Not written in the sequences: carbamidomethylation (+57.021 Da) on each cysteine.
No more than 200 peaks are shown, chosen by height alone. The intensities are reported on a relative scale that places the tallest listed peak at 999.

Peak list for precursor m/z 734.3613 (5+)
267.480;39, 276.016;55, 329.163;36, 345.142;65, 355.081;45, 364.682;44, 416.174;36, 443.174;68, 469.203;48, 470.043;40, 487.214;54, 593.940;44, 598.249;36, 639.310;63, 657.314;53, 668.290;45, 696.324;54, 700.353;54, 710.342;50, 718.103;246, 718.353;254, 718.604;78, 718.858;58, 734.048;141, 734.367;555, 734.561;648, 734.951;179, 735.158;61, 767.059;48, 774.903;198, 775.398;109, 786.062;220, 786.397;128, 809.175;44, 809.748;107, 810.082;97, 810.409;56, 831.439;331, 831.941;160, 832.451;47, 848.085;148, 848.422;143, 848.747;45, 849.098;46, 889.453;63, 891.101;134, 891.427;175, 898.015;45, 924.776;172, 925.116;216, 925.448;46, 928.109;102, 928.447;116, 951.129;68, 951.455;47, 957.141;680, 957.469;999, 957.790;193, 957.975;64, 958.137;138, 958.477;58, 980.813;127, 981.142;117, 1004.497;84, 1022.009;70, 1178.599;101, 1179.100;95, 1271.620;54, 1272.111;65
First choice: LQTGADAAAPTEDAGGAKEHDIPPRVLGNDYFQSR [0.90]
Formula: C157H243N47O55
Mass error: +1.0 ppm
Intensity explained: 59%
Cleavages seen: 13 of 34
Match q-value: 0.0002
Precursor neutral mass: 3666.770 Da
Order taken from the database: L1-A7, G16-K18, E19-D21, P23-D30, Y31-R35
Fragment matches:
mz,ion
957.469,y26+++ isotope
957.141,y26+++
734.367,prec^5
831.439,y14++
786.062,y21+++
925.116,y25+++ isotope
774.903,y13++
924.776,y25+++
831.941,y14++ isotope
848.085,y23+++
848.422,y23+++ isotope
891.101,y24+++
786.397,y21+++ isotope
980.813,y27+++
981.142,y27+++ isotope
809.748,y22+++
1178.599,y21++
810.082,y22+++ isotope
1179.100,y21++ isotope
1004.497,y28+++
1022.009,y17++
1272.111,y23++ isotope
345.142,TGAD internal
639.310,b7-H2O
700.353,y5
1271.620,y23++
657.314,b7
710.342,b8-H2O
767.059,y20+++
925.448,y25+++ 2nd isotope

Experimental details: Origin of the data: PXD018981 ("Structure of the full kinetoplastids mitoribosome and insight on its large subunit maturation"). Organisms in this study: Leishmania tarentolae and Trypanosoma cruzi cruzi. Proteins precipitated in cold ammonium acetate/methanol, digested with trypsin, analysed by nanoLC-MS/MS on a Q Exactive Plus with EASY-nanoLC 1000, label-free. Protease for the digest: trypsin.